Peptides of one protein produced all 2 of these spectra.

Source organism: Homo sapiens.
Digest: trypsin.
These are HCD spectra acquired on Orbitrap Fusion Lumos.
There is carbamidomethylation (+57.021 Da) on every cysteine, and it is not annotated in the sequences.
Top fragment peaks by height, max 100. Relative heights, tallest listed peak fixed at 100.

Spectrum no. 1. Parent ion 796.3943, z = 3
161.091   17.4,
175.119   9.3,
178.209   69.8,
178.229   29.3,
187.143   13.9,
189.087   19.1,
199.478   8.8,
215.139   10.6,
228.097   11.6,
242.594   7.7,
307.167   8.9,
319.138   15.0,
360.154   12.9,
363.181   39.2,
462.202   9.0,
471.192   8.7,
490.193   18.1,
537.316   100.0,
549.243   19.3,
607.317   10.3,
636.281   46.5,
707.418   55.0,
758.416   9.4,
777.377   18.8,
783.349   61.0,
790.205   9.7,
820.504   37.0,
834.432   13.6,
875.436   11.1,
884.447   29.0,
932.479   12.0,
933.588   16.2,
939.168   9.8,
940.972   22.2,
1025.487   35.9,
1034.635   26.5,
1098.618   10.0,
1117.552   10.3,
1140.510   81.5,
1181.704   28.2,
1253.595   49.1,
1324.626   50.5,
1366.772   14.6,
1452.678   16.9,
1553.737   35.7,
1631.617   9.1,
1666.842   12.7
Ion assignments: 175.119 (y1+), 363.181 (y3+), 549.243 (y5+), 636.281 (y6+), 783.349 (y7+), 1025.487 (y8+), 1140.510 (y9+), 1253.595 (y10+), 1324.626 (y11+), 1452.678 (y12+), 1553.737 (y13+), 777.377 (y13++), 1666.842 (y14+), 884.447 (y15++), 940.972 (y16++), 189.087 (b2+), 360.154 (b4+), 834.432 (b8+), 875.436 (y15-H2O++), 932.479 (y16-NH3++), 228.097 (b3-H2O+), 490.193 (b5-NH3+), 1117.552 (b11-NH3+), 161.091 (a2+), 187.143 (internal LT-CO), 215.139 (internal LT), 319.138 (internal GNF)
Sequence: STGNFLTLTQAIDK(gg)FSADGMR
Chance of being right: 99%
Probable second peptide in the scan: LLGQFTLIGIPPAPR, 2+, precursor 796.98. Ions: 537.316 (y5+), 707.418 (y7+), 820.504 (y8+), 933.588 (y9+), 1034.635 (y10+), 1181.704 (y11+)

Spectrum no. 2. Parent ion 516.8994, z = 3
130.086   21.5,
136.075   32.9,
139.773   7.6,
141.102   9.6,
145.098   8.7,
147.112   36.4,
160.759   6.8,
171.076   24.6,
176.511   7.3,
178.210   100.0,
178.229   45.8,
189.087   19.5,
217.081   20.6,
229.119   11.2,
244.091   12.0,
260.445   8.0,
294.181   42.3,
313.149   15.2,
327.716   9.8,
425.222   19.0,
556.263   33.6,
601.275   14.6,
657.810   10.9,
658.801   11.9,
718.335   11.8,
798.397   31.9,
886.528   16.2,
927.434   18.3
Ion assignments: 147.112 (y1+), 294.181 (y2+), 425.222 (y3+), 556.263 (y4+), 798.397 (y5+), 927.434 (y6+), 217.081 (b2+), 130.086 (y1-NH3+), 657.810 (y9-H2O++), 189.087 (a2+), 244.091 (internal DQ), 136.075 (Y immonium)
Sequence: TDQNYEK(gg)MMFK
Chance of being right: 99%

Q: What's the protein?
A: Leucine--tRNA ligase, cytoplasmic (LARS1, Q9P2J5).

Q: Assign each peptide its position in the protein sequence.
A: STGNFLTLTQAIDKFSADGMR (720-740), TDQNYEKMMFK (808-818).

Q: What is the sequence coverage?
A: Coverage: 32 of 1176 residues, 3%.